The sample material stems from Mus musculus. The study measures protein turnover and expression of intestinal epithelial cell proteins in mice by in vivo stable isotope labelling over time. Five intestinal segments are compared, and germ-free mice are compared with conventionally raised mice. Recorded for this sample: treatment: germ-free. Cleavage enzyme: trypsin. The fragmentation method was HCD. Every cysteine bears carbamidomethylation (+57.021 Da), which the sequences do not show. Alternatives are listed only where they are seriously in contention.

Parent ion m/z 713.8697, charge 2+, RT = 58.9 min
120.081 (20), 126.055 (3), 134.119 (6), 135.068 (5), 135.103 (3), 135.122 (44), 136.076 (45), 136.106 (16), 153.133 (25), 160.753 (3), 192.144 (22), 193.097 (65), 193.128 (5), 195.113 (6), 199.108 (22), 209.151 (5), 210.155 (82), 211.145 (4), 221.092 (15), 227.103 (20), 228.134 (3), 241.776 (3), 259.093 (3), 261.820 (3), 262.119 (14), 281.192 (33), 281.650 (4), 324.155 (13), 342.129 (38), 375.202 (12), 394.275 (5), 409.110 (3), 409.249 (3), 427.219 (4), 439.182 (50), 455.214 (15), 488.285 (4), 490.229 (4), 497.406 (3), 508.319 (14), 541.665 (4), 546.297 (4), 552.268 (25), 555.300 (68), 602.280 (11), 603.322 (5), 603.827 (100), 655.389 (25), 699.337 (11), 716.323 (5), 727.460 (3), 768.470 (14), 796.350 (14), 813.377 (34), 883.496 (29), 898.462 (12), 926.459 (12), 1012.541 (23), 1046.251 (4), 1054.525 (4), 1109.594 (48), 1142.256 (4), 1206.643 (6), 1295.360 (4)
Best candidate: GYPPEDIFNLAGK(+6.02), probability 99%
Share of listed intensity explained: 86% | Bonds covered: 11 of 12 | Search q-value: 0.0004 | Protein match: N-acetylneuraminate-9-phosphate synthase (Nans, Q99J77) | Location: 321-333 | Protein's organism: Mus musculus | Neutral mass: 1425.725 Da | Order not shown by the fragments: G1-Y2
Peak assignments: y11²⁺ = 603.83, y2 = 210.16, y10²⁺ = 555.30, a2 = 193.10, internal PPED = 439.18, y10 = 1109.59, imm Y = 136.08, y1-H2O = 135.12, internal PED = 342.13, y3 = 281.19, y8 = 883.50, y1 = 153.13, y6 = 655.39, internal PPEDI = 552.27, y9 = 1012.54, y2-H2O = 192.14, internal PE-CO = 199.11, internal PE = 227.10, imm F = 120.08, y1-NH3 = 136.11, b2 = 221.09, internal PEDI = 455.21, y5 = 508.32, y7 = 768.47, internal FN = 262.12, internal PPE = 324.16, internal IFN = 375.20, internal PPEDIF = 699.34, internal PEDIF = 602.28, internal PP = 195.11, y11 = 1206.64, y4 = 394.28, internal PEDIFN = 716.32, y2-NH3 = 193.13, internal DIFN = 490.23, y10-H2O²⁺ = 546.30, internal IFNL = 488.29, internal NL = 228.13